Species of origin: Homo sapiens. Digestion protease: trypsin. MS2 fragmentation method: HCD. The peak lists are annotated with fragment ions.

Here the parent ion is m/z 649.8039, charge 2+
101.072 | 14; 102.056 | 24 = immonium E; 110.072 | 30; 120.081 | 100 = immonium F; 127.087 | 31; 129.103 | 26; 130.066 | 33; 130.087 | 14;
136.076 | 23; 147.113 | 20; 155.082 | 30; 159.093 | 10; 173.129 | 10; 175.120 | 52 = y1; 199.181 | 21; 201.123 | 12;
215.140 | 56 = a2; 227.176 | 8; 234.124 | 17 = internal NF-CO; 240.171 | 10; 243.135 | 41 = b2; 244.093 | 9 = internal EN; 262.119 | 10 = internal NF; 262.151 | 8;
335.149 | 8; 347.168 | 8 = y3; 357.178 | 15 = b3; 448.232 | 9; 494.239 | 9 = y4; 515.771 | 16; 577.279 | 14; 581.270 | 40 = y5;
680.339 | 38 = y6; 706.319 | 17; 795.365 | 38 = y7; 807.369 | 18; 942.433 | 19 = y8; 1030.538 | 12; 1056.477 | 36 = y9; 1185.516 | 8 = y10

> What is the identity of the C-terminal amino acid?
Arginine (R).

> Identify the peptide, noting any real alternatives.
  IENFDVSFGDR (prob. 99%)

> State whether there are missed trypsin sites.
None were missed.

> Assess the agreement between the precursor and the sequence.
The computed m/z is 649.8042; the error is therefore -0.5 ppm.